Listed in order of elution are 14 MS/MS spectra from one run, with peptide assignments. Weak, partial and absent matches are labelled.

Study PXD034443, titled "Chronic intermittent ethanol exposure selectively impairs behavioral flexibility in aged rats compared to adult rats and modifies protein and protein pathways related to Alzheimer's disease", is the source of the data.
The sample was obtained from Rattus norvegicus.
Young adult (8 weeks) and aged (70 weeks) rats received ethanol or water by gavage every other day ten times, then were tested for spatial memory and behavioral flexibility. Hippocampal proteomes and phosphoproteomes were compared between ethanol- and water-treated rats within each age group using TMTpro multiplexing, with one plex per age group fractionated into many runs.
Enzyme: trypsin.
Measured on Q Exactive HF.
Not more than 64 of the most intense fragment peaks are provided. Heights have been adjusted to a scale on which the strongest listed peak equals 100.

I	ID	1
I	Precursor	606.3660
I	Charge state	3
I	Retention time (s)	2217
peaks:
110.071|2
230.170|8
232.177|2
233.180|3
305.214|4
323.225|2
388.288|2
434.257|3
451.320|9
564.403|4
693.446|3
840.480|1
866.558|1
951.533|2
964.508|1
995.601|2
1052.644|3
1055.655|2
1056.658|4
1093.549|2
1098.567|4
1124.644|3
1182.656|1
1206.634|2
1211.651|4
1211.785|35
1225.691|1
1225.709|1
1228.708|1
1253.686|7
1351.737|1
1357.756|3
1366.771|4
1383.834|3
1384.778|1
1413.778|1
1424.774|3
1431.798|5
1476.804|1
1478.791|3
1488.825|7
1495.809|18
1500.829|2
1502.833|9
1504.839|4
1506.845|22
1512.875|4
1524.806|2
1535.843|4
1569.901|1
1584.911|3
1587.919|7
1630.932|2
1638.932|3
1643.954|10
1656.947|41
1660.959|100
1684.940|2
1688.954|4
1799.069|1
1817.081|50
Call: (+304.21)-EK(+304.21)EEELK(+304.21), low, 60%; (+304.21)-EK(+304.21)EEEIK(+304.21), very low, 25%
Neutral mass: 1816.076 Da
Annotation, taking the likeliest candidate:
305.214 intact tag
434.257 b1
451.320 y1
564.403 y2
693.446 y3
866.558 b2
951.533 y5
995.601 b3
1124.644 b4
1225.691 a5
1253.686 b5
1366.771 b6
1383.834 y6
1817.081 precursor

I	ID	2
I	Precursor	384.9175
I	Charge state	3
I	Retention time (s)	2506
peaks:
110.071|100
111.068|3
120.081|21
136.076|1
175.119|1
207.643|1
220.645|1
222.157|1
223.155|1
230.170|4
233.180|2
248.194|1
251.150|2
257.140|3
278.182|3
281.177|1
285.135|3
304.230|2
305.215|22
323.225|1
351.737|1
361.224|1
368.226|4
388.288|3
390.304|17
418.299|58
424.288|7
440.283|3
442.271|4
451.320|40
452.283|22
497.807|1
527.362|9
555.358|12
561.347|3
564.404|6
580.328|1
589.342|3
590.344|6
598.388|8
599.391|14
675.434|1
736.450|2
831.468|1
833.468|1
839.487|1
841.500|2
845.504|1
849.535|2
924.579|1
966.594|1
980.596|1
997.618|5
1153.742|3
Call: unidentified
Neutral mass: 1151.731 Da

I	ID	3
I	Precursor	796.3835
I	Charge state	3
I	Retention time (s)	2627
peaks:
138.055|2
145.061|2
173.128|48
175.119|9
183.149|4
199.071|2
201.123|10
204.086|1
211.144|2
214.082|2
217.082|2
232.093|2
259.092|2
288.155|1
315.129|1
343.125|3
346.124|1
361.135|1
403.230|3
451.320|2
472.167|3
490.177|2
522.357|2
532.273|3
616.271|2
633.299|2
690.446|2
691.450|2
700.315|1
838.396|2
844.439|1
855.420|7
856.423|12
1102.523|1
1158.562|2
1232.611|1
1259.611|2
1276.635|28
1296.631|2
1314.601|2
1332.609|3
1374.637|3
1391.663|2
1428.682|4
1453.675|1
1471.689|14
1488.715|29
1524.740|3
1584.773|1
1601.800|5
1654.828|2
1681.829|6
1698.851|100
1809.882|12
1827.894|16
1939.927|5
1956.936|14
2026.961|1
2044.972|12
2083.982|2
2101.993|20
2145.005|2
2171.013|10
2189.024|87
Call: unidentified
Neutral mass: 2386.129 Da

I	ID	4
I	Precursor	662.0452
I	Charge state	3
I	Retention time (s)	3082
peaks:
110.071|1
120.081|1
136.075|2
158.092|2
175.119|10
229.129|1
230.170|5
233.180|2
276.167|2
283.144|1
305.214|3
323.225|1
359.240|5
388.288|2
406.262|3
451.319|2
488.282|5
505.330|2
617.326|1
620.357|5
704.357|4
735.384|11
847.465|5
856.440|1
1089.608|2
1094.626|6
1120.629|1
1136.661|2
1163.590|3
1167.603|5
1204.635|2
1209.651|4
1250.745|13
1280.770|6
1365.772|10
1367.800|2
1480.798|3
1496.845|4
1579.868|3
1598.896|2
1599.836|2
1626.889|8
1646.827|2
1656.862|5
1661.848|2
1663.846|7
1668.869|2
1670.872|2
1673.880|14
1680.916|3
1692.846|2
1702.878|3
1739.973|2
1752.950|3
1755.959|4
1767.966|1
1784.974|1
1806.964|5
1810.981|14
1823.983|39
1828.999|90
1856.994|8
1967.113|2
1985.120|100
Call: (+304.21)-TVDDLK(+304.21)SEELAR, high, 90%
Molecular formula: C73[13C]14H148N18[15N]4O29
Theoretical neutral mass: 1983.1134 Da
Neutral mass: 1983.114 Da
Order taken from the database: L10-A11
Annotation:
158.092 y1-17
175.119 y1
229.129 y2-17
305.214 intact tag
359.240 y3
406.262 b1
488.282 y4
505.330 b2
617.326 y5
620.357 b3
704.357 y6
735.384 b4
1136.661 y7
1280.770 b6
1367.800 b7
1496.845 b8

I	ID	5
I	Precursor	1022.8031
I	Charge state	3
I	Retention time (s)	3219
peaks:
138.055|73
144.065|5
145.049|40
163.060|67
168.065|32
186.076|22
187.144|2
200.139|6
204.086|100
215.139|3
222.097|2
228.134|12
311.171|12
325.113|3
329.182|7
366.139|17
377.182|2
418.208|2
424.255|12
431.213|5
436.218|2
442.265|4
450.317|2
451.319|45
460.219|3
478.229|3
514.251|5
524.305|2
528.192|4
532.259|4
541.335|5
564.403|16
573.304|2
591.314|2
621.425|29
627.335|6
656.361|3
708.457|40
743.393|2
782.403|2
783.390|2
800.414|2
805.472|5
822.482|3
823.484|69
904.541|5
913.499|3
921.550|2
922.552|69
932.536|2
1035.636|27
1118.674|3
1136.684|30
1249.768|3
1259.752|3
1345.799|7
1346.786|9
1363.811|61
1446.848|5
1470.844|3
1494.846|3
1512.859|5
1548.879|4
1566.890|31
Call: not identified
Neutral mass: 3065.387 Da

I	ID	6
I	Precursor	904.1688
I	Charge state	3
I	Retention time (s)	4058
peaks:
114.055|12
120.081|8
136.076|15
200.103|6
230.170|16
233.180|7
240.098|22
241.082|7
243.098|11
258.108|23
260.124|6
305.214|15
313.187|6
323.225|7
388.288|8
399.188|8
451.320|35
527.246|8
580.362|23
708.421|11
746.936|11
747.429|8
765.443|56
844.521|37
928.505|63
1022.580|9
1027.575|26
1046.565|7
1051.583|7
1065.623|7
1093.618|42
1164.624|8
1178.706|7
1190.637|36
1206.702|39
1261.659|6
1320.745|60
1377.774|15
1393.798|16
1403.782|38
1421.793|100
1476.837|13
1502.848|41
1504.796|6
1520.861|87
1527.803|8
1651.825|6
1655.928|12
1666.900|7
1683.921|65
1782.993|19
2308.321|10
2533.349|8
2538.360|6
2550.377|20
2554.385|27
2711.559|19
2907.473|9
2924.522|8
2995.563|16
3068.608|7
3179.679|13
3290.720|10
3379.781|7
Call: unassigned
Neutral mass: 2709.485 Da

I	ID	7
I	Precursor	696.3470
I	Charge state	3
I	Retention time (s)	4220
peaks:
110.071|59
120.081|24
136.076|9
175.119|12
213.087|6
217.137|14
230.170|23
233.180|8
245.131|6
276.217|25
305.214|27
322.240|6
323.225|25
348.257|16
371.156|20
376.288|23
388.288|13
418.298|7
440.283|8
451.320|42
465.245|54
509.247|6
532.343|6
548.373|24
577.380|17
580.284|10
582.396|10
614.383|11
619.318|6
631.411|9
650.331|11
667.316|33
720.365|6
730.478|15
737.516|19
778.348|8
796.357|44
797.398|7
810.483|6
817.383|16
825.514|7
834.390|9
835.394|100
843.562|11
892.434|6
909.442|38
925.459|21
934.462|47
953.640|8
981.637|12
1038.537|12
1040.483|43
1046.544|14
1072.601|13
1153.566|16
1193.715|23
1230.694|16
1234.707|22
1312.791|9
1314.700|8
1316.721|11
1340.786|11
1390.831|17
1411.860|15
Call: (+304.21)-C(+57.02)PGTDVIMIESANYGR, very high, 99%
Molecular formula: C82[13C]7H144N22[15N]2O29S2
Theoretical neutral mass: 2086.0148 Da
Neutral mass: 2086.019 Da
Order taken from the database: P2-G3, N13-G15
Annotation:
136.076 imm(Y)
175.119 y1
305.214 intact tag
371.156 internal-PGTD
465.245 b1
509.247 y4
580.284 y5
619.318 b3
667.316 y6
720.365 b4
778.348 y7-18
796.357 y7
817.383 b5-18
835.394 b5
909.442 y8
934.462 b6
1040.483 y9
1153.566 y10

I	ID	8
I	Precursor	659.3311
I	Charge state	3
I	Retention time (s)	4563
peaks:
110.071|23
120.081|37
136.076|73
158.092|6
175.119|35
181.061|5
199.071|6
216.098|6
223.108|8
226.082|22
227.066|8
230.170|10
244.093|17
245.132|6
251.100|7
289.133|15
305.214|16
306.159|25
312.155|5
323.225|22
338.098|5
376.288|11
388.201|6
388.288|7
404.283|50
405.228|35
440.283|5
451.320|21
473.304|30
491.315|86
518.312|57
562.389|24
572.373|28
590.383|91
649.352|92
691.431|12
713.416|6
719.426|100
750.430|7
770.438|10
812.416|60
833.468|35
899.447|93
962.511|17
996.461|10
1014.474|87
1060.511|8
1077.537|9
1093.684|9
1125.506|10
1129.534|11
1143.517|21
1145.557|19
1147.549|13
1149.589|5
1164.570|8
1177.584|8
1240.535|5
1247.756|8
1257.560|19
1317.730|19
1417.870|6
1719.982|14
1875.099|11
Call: (+304.21)-VSVENEDSYMLVMR, very high, 99%
Molecular formula: C78[13C]7H139N19[15N]2O28S2
Theoretical neutral mass: 1974.9715 Da
Neutral mass: 1974.971 Da
Order taken from the database: none
Annotation:
136.076 imm(Y)
158.092 y1-17
175.119 y1
216.098 internal-EN-28
226.082 internal-EN-18
244.093 internal-EN
245.132 internal-ML
289.133 y2-17
305.214 intact tag
306.159 y2
376.288 a1
388.201 y3-17
404.283 b1
405.228 y3
473.304 b2-18
491.315 b2
518.312 y4
562.389 a3
572.373 b3-18
590.383 b3
649.352 y5
691.431 a4
719.426 b4
812.416 y6
833.468 b5
899.447 y7
962.511 b6
996.461 y8-18
1014.474 y8
1060.511 b7-17
1077.537 b7
1125.506 y9-18
1143.517 y9
1147.549 b8-17
1164.570 b8
1240.535 y10-17
1257.560 y10

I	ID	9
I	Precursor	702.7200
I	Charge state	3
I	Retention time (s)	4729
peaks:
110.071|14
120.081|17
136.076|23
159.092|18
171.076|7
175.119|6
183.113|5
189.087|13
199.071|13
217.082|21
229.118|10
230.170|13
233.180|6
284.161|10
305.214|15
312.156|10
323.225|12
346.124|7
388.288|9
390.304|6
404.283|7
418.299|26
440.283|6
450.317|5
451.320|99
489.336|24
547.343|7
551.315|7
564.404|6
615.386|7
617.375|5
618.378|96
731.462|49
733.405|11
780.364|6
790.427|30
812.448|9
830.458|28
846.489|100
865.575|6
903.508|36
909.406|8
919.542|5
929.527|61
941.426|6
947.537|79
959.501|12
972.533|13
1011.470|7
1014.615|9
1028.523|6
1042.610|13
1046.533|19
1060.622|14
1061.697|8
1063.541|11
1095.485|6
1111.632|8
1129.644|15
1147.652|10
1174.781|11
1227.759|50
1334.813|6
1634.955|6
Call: unidentified
Neutral mass: 2105.138 Da

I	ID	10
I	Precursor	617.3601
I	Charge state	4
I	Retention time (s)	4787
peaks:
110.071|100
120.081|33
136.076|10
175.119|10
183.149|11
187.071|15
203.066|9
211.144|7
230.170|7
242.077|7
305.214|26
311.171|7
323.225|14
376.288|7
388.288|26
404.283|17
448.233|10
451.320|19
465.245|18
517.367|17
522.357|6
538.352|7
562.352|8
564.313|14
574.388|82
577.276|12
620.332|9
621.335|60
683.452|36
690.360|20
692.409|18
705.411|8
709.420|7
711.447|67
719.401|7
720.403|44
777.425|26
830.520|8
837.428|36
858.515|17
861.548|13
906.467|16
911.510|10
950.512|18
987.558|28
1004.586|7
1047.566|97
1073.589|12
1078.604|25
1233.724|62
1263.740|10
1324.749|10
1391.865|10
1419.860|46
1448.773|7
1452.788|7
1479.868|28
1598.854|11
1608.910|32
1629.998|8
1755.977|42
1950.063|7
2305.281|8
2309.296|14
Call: (+304.21)-VLGHFEK(+304.21)PLFLELC(+57.02)R, very high, 99%
Molecular formula: C103[13C]14H186N24[15N]4O27S
Theoretical neutral mass: 2465.4114 Da
Neutral mass: 2465.411 Da
Order taken from the database: L13-C14
Annotation:
110.071 imm(H)
120.081 imm(F)
175.119 y1
183.149 internal-PL-28
211.144 internal-PL
305.214 intact tag
376.288 a1
404.283 b1
448.233 y3
517.367 b2
562.352 internal-EK(+304.21)
574.388 b3
577.276 y4
683.452 a4
690.360 y5
709.420 internal-FEK(+304.21)
711.447 b4
830.520 a5
837.428 y6
858.515 b5
950.512 y7
987.558 b6
1047.566 y8
1391.865 a7
1419.860 b7
1479.868 y9
1608.910 y10
1629.998 b9
1755.977 y11
1950.063 y13

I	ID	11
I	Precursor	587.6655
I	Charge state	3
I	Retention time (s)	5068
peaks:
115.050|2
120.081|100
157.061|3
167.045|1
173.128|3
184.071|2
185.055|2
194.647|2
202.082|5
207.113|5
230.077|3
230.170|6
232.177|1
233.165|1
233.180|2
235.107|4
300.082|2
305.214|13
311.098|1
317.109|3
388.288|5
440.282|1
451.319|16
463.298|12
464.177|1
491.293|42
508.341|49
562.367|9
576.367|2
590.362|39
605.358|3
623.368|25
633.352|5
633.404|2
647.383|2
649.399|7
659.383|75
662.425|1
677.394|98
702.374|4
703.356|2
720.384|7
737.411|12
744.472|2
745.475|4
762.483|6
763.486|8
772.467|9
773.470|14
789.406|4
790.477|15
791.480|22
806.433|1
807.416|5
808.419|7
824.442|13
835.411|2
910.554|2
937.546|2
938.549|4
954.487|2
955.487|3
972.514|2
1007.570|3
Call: (+304.21)-WVSIFSNDGK(+304.21), very high, 99%
Molecular formula: C69[13C]14H127N15[15N]4O22
Theoretical neutral mass: 1759.9754 Da
Neutral mass: 1759.975 Da
Order taken from the database: none
Annotation:
120.081 imm(F)
184.071 internal-SN-18
202.082 internal-SN
207.113 internal-FS-28
230.077 internal-ND
235.107 internal-FS
305.214 intact tag
317.109 internal-SND
451.319 y1
463.298 a1
464.177 internal-FSND
491.293 b1
508.341 y2
562.367 a2
590.362 b2
605.358 y3-18
623.368 y3
649.399 a3
659.383 b3-18
677.394 b3
720.384 y4-17
737.411 y4
762.483 a4
772.467 b4-18
790.477 b4
806.433 y5-18
807.416 y5-17
824.442 y5
937.546 b5
954.487 y6-17

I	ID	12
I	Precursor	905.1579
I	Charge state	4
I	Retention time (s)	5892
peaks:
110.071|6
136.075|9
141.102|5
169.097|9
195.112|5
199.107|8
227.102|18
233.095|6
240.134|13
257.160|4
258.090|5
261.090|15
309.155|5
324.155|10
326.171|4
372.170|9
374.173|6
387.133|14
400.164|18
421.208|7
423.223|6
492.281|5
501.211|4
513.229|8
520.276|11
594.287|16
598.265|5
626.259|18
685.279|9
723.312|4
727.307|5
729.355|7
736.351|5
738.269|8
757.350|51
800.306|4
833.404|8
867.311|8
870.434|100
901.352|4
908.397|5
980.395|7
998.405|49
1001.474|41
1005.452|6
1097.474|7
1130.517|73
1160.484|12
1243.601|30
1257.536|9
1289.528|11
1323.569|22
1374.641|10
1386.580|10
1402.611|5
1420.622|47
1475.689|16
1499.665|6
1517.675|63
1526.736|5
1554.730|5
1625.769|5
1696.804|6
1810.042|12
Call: (+304.21)-C(+57.02)EYLMELMTPAAC(+57.02)PEPPPEVPTDGDHDEL, very high, 99%
Molecular formula: C149[13C]7H238N34[15N]2O54S4
Theoretical neutral mass: 3616.6043 Da
Neutral mass: 3616.602 Da
Order taken from the database: C1-E2, P10-E15, P18-E19, G24-D25, H26-L29
Annotation:
110.071 imm(H)
136.075 imm(Y)
141.102 internal-PA-28
169.097 internal-PA
195.112 internal-PP
199.107 internal-TP
227.102 internal-PE
233.095 internal-MT
240.134 internal-PAA
258.090 internal-C(+57.02)P
261.090 internal-ME
324.155 internal-PEP
326.171 internal-PEV
374.173 internal-LME
387.133 internal-C(+57.02)PE
400.164 internal-PAAC(+57.02)
421.208 internal-PEPP
423.223 internal-PPEV
513.229 y4
520.276 internal-PPPEV
594.287 b2
626.259 internal-PAAC(+57.02)PE
685.279 y6
729.355 a3
757.350 b3
800.306 y7
870.434 b4
901.352 y8
980.395 y9-18
998.405 y9
1001.474 b5
1097.474 y10
1130.517 b6
1243.601 b7
1323.569 y12
1374.641 b8
1402.611 y13-18
1420.622 y13
1475.689 b9
1499.665 y14-18
1517.675 y14
1554.730 b10-18
1625.769 b11-18
1696.804 b12-18

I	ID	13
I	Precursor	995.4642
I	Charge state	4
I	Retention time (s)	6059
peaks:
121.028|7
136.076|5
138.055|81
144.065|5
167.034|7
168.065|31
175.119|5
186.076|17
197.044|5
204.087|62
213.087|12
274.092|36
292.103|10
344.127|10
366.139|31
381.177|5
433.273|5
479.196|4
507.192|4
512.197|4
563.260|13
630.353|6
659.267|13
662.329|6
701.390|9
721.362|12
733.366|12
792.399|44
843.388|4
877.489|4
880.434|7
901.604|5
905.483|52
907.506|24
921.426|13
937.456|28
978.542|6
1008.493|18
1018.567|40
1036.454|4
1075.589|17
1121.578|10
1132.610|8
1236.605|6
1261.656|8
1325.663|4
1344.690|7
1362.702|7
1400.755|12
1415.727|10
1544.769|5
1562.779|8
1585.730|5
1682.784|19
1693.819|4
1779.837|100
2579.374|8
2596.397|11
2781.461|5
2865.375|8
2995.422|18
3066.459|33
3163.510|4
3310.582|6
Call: (+304.21)-QAGC(+57.02)ALLGGETAEMPDMYPPGEYDLAGFAVGAMER, very high, 99%
Molecular formula: C166[13C]7H265N41[15N]2O56S4
Theoretical neutral mass: 3977.8269 Da
Neutral mass: 3977.828 Da
Order taken from the database: A2-C4, A12-E13, P15-Y18, G21-Y23, G31-E34
Annotation:
136.076 imm(Y)
175.119 y1
213.087 internal-PD
344.127 internal-MPD
381.177 internal-PPGE
433.273 b1
507.192 internal-PDMY
563.260 y5
659.267 internal-PPGEYD
662.329 y6
721.362 b4
733.366 y7
792.399 b5
877.489 a6
880.434 y8
905.483 b6
937.456 y9
1008.493 y10
1018.567 b7
1075.589 b8
1121.578 y11
1132.610 b9
1236.605 y12
1261.656 b10
1344.690 b11-18
1362.702 b11
1415.727 b12-18
1544.769 b13-18
1562.779 b13
1585.730 y15
1682.784 y16
1693.819 b14
1779.837 y17

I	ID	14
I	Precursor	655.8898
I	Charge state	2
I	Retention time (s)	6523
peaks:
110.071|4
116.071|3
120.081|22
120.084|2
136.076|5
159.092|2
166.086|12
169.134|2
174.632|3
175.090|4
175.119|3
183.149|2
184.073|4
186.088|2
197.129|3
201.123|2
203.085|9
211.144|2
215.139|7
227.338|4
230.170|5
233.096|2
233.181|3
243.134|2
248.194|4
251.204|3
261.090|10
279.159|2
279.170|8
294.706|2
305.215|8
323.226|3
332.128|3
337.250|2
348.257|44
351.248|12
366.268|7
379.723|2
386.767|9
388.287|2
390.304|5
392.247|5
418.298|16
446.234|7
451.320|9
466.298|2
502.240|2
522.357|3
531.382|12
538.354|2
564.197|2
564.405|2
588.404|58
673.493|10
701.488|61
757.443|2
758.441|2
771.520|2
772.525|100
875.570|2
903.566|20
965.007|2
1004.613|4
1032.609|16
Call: unassigned
Neutral mass: 1309.765 Da